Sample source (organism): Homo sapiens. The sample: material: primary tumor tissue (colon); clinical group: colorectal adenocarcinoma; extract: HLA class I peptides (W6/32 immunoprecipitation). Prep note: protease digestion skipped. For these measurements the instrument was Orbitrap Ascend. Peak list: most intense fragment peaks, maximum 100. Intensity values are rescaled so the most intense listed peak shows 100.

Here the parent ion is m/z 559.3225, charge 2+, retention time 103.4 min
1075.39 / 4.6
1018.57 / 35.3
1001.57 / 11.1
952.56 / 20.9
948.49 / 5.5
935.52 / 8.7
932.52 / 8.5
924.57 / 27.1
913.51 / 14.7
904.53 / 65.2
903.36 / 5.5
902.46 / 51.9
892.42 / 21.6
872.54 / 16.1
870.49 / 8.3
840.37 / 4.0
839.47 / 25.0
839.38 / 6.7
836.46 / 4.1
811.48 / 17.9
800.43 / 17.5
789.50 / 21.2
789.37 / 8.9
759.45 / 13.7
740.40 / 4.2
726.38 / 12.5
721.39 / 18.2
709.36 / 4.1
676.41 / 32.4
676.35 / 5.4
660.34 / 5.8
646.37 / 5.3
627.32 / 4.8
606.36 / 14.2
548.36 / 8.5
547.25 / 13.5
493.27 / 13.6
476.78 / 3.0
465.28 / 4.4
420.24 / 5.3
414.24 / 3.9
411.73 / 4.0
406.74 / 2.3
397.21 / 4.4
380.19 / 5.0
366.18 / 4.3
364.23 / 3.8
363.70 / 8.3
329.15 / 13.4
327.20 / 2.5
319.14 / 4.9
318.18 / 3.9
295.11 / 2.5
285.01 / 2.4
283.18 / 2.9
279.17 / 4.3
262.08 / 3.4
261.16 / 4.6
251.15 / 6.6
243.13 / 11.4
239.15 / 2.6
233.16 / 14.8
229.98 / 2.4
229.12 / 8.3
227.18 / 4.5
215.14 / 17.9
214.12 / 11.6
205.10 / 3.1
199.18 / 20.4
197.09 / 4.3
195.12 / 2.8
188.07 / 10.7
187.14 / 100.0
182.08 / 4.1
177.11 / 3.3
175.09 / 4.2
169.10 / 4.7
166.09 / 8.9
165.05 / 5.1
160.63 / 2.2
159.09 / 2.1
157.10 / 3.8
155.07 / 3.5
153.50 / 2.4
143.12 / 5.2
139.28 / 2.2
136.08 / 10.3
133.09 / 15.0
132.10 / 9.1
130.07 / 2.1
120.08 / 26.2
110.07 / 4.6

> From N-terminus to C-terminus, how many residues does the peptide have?
9 residues in total.

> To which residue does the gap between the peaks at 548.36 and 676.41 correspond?
Subtraction gives 128.05, which matches the residue mass of glutamine (Q) (128.06).

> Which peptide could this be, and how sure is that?
- VNDIQRLLF (prob. 0.99)

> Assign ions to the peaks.
120.08 [imm(F)]; 166.09 [y1]; 197.09 [b2-17]; 214.12 [b2]; 261.16 [y2-18]; 279.17 [y2]; 329.15 [b3]; 363.70 [b6(2+)]; 411.73 [b7-17(2+)]; 420.24 [b7(2+)]; 476.78 [b8(2+)]; 548.36 [y4]; 676.41 [y5]; 709.36 [b6-17]; 726.38 [b6]; 789.50 [y6]; 811.48 [a7]; 839.47 [b7]; 904.53 [y7]; 924.57 [a8]; 935.52 [b8-17]; 952.56 [b8]; 1018.57 [y8]

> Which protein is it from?
F-box DNA helicase 1 (FBH1, Q8NFZ0), residues 358 to 366.

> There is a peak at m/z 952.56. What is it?
You are looking at b8 at m/z 952.56, which corresponds to the first 8 residues (VNDIQRLL), charge 1+.

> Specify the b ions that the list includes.
b2, b3, b6, b7 and b8.

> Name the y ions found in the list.
y1, y2, y4, y5, y6, y7 and y8.